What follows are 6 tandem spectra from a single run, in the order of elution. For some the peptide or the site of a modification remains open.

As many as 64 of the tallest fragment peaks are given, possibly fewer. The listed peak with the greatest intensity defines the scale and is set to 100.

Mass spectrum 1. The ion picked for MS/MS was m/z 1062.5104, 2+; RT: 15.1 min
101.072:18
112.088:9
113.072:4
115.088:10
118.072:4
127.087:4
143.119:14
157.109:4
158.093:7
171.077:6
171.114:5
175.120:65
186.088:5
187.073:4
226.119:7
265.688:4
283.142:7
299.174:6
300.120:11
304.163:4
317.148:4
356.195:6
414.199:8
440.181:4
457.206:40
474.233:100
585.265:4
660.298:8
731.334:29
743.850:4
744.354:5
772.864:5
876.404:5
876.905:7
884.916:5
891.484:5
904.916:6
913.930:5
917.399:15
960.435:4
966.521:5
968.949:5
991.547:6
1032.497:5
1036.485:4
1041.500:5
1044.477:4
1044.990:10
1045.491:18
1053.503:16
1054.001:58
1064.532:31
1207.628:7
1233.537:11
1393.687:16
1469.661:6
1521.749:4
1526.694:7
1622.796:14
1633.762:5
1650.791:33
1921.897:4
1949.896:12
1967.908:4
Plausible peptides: no reliable match

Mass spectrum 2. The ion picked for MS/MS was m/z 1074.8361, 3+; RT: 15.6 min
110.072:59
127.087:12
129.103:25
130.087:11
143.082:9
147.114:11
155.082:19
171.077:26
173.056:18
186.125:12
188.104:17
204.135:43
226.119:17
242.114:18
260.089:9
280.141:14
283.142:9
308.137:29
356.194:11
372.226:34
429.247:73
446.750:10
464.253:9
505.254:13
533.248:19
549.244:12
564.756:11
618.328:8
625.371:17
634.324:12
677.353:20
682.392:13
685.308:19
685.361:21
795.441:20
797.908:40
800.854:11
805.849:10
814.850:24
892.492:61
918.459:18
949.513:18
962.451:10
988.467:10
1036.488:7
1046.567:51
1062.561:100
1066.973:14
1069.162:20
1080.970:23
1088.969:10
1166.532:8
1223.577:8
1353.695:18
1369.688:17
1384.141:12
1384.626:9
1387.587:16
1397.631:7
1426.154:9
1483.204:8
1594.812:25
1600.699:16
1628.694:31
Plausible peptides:
* DGSP(ox)GGKGDRGENGSP(ox)GAP(ox)GAPGHP(ox)GPP(ox)GPVGPAGK (prob. 15%)
* DGSP(ox)GGKGDRGENGSP(ox)GAP(ox)GAP(ox)GHPGPP(ox)GPVGPAGK (prob. 15%)
Peaks accounted for, taking the likeliest candidate:
147.114 → y1+
204.135 → y2+
372.226 → y4+
429.247 → y5+
625.371 → y7+
682.392 → y8+
795.441 → y9+
892.492 → y10+
446.750 → y10++
949.513 → y11+
1062.561 → y12+
1353.695 → y15+
677.353 → y15++
1594.812 → y18+
797.908 → y18++
918.459 → y21++
1036.488 → y35+++
173.056 → b2+
260.089 → b3+
1387.587 → b15+
1628.694 → b18+
814.850 → b18++
1080.970 → b24++
1397.631 → b31++
1426.154 → b32++
129.103 → y1-H2O+
130.087 → y1-NH3+
186.125 → y2-H2O+
805.849 → b18-H2O++
1600.699 → a18+
1069.162 → p-NH3+++
127.087 → PG-CO internal
143.082 → P(ox)G-CO internal
155.082 → PG internal
171.077 → P(ox)G internal
226.119 → GAP internal
242.114 → P(ox)GA internal
283.142 → GAPG internal
308.137 → GHP(ox) internal
356.194 → P(ox)GGK internal
464.253 → PP(ox)GPV internal
533.248 → P(ox)GAPGH internal
110.072 → imm(H)

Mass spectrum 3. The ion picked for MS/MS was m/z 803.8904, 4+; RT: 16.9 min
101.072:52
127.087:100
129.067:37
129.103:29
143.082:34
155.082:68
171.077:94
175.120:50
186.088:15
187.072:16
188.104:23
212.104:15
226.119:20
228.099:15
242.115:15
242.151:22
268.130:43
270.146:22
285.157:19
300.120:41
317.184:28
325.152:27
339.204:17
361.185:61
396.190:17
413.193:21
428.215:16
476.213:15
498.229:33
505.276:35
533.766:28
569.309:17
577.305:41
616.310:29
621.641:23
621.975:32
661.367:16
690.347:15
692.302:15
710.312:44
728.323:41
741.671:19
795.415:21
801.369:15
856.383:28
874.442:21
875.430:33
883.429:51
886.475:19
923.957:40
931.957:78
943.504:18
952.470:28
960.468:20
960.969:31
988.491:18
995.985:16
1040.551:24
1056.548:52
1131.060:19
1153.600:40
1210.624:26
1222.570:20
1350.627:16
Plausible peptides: no peptide assigned

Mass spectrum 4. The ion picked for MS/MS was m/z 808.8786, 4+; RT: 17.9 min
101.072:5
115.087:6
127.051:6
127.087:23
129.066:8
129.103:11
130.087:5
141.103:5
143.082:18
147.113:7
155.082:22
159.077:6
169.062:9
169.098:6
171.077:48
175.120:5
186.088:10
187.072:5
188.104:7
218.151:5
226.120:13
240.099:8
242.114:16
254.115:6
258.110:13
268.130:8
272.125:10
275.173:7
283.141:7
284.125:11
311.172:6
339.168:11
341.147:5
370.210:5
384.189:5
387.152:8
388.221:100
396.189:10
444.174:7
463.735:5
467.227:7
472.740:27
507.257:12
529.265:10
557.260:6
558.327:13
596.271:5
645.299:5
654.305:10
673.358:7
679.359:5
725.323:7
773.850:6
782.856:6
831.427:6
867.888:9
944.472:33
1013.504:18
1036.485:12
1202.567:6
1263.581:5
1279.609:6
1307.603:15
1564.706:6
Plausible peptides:
* GPEGAQGPRGEP(ox)GTP(ox)GSP(ox)GPAGASGNP(ox)GTDGIP(ox)GAK (prob. 35%)
Peaks accounted for:
147.113 → y1+
218.151 → y2+
275.173 → y3+
388.221 → y4+
558.327 → y6+
673.358 → y7+
831.427 → y9+
944.472 → y10+
472.740 → y10++
1202.567 → y13+
155.082 → b2+
284.125 → b3+
341.147 → b4+
1036.485 → b11+
1307.603 → b14+
654.305 → b14++
1564.706 → b17+
782.856 → b17++
867.888 → b19++
129.103 → y1-H2O+
130.087 → y1-NH3+
370.210 → y4-H2O+
463.735 → y10-H2O++
645.299 → b14-H2O++
773.850 → b17-H2O++
127.087 → a2+
1279.609 → a14+
129.066 → GA internal
141.103 → PA-CO internal
143.082 → P(ox)G-CO internal
159.077 → GT internal
169.062 → EG-H2O internal
169.098 → PA internal
171.077 → P(ox)G internal
186.088 → QG internal
187.072 → EG internal
226.120 → GPA internal
240.099 → EGA-H2O internal
242.114 → P(ox)GA internal
254.115 → P(ox)GT-H2O internal
258.110 → EGA internal
268.130 → P(ox)GP internal
272.125 → P(ox)GT internal
283.141 → QGP internal
339.168 → P(ox)GPA internal
384.189 → PAGAS internal
387.152 → P(ox)GTD internal
396.189 → P(ox)GPAG internal
444.174 → P(ox)GTDG internal
467.227 → P(ox)GPAGA internal
557.260 → P(ox)GTDGI internal
101.072 → imm(Q)

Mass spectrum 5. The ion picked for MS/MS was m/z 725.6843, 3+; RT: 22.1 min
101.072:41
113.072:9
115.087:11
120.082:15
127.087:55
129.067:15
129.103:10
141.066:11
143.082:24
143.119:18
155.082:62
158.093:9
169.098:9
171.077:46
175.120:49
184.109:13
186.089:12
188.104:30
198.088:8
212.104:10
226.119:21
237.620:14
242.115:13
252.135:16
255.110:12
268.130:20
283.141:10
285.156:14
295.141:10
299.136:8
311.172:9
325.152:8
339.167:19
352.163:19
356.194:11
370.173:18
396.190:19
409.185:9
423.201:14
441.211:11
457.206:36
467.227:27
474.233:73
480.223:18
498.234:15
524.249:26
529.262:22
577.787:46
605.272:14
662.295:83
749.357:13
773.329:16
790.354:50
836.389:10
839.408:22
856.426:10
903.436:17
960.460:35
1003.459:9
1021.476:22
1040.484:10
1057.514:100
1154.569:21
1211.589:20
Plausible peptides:
* GASGPAGPP(ox)GAQGPPGLQGMP(ox)GER (prob. 70%)
Peaks accounted for:
175.120 → y1+
474.233 → y4+
237.620 → y4++
605.272 → y5+
662.295 → y6+
790.354 → y7+
903.436 → y8+
960.460 → y9+
1057.514 → y10+
529.262 → y10++
1154.569 → y11+
577.787 → y11++
1211.589 → y12+
839.408 → y17++
129.067 → b2+
370.173 → b5+
441.211 → b6+
498.234 → b7+
836.389 → b11+
1021.476 → b13+
158.093 → y1-NH3+
457.206 → y4-NH3+
773.329 → y7-NH3+
1040.484 → y10-NH3+
198.088 → b3-H2O+
255.110 → b4-H2O+
352.163 → b5-H2O+
423.201 → b6-H2O+
480.223 → b7-H2O+
1003.459 → b13-H2O+
101.072 → a2+
188.104 → a3+
127.087 → GP-CO internal
143.082 → P(ox)G-CO internal
155.082 → GP internal
169.098 → PA internal
171.077 → P(ox)G internal
186.089 → QG internal
226.119 → GPA internal
242.115 → SGP internal
252.135 → GPP internal
268.130 → GPP(ox) internal
283.141 → QGP internal
325.152 → GPP(ox)G internal
339.167 → AGPP(ox) internal
356.194 → GLQG internal
467.227 → PP(ox)GAQ internal
524.249 → PP(ox)GAQG internal

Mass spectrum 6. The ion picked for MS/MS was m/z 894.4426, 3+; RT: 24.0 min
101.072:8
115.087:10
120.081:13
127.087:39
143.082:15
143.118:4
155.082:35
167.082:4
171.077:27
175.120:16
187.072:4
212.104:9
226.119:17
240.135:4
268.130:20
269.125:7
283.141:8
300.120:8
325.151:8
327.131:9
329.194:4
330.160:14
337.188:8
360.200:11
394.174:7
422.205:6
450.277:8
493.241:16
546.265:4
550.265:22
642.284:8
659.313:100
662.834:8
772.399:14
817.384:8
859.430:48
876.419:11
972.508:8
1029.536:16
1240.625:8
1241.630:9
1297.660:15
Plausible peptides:
* GDIGPP(ox)GPQGPP(ox)GPQGPNGLSIP(ox)GEQGR (prob. 20%)
* GDIGPPGPQGP(ox)P(ox)GPQGPNGLSIP(ox)GEQGR (prob. 5%)
* GDIGPPGPQGPP(ox)GP(ox)QGPNGLSIP(ox)GEQGR (prob. 5%)
Peaks accounted for, taking the likeliest candidate:
175.120 → y1+
360.200 → y3+
546.265 → y5+
659.313 → y6+
330.160 → y6++
772.399 → y7+
859.430 → y8+
972.508 → y9+
1029.536 → y10+
1240.625 → y12+
1297.660 → y13+
642.284 → y6-NH3+
268.130 → b3-H2O+
325.151 → b4-H2O+
422.205 → b5-H2O+
817.384 → b9-H2O+
127.087 → GP-CO internal
143.082 → P(ox)G-CO internal
155.082 → GP internal
171.077 → P(ox)G internal
187.072 → GE internal
212.104 → PN internal
226.119 → PQ internal
269.125 → GPN internal
283.141 → GPQ internal
300.120 → P(ox)GE internal
493.241 → PP(ox)GPQ internal
550.265 → PP(ox)GPQG internal
101.072 → imm(Q)
1241.630 → y12+ isotope

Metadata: Species of origin: Homo sapiens. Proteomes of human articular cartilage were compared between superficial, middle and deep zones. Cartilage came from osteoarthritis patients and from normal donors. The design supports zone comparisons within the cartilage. Experimental condition: material: articular cartilage; extract: superficial zone. Protein digestion was performed with trypsin. Data acquired on Q Exactive.